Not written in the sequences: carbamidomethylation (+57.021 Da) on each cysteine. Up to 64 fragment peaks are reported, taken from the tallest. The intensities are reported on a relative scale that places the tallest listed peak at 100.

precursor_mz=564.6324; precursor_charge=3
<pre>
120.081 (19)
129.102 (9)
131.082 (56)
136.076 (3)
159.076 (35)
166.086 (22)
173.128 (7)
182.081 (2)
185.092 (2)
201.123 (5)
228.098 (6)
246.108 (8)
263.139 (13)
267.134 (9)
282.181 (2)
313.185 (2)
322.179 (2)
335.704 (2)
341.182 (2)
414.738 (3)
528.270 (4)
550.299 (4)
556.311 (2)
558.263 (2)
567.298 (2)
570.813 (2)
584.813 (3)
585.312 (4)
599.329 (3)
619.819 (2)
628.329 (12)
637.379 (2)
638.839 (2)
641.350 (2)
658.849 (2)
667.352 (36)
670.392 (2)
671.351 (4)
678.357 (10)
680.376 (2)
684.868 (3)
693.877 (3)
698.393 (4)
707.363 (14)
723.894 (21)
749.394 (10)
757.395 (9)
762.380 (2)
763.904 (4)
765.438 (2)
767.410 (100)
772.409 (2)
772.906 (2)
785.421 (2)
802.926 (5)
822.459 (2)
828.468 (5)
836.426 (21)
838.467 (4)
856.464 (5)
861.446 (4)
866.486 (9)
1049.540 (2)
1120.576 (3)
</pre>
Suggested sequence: SASLGRAGGVSAQRDLF (0.99)
Mods: none
Calculated mass: 1690.8751 Da
Share of listed intensity explained: 75%
Backbone bonds with an ion: 14 of 16
Protein match: Protein PRRC2B (PRRC2B, Q5JSZ5)
Taxon: Homo sapiens
Matched peaks:
120.08 → imm. F
131.08 → a2
159.08 → b2
166.09 → y1
173.13 → internal-SL-CO
201.12 → internal-SL
228.10 → b3-H2O
246.11 → b3
322.18 → b7++
341.18 → b4-H2O
550.30 → y4
638.84 → y12++
667.35 → y13++
678.36 → y5
707.36 → b15++
723.89 → y14++
749.39 → y6
757.40 → b9
763.90 → b16++
767.41 → y15++
802.93 → y16++
828.47 → a10
836.43 → y7
856.46 → b10
1049.54 → y10
1120.58 → y11

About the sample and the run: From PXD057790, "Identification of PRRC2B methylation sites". The sample was sourced from Homo sapiens. Recorded for this sample: strain: HEK 293T; extract: chymotrypsin digest. The digesting enzyme was chymotrypsin. The instrument in this experiment was Q Exactive; ions were fragmented by HCD.